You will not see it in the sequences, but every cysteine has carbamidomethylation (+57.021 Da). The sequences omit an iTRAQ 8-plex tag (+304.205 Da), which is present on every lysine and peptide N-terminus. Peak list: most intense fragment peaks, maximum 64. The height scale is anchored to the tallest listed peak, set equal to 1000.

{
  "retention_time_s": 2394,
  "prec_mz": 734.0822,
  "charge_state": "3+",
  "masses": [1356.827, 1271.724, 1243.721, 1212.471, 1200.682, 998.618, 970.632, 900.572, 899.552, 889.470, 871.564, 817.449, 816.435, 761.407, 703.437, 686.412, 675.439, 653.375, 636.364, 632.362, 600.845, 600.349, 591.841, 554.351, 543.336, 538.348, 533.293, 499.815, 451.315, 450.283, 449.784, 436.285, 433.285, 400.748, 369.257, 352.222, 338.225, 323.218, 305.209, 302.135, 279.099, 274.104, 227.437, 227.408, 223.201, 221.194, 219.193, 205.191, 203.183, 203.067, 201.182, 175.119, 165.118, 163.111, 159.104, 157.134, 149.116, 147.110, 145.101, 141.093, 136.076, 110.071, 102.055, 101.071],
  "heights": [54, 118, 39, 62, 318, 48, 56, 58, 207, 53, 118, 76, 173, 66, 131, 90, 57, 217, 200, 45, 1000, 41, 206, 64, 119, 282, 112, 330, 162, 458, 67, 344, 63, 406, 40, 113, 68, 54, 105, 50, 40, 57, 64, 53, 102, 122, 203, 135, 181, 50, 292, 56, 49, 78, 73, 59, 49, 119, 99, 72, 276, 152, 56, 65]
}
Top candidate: RLEPVVSDAIYDSK
Probability: 99%
Modified residues: only the fixed ones
Molecular formula: C84[13C]14H162N24[15N]2O30
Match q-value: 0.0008
From protein: Nuclear factor NF-kappa-B p105 subunit (NFKB1, A0A452DXI6)
Location: 233-246
Protein's organism: Capra hircus
Residues the ladder does not order: R1-E3
What each peak is:
451.315,y1+
538.348,y2+
653.375,y3+
816.435,y4+
703.437,b3+
352.222,b3++
400.748,b4++
899.552,b5+
450.283,b5++
998.618,b6+
499.815,b6++
543.336,b7++
1200.682,b8+
600.845,b8++
1271.724,b9+
636.364,b9++
686.412,b3-NH3+
591.841,b8-H2O++
675.439,a3+
871.564,a5+
970.632,a6+
1243.721,a9+
203.067,int. SD
274.104,int. SDA
302.135,int. VSD
102.055,immonium E
136.076,immonium Y
305.209,intact tag

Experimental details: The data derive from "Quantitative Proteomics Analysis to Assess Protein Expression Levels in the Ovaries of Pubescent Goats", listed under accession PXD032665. The origin of the sample is Capra hircus. enzyme=trypsin. Which instrument? Q Exactive HF.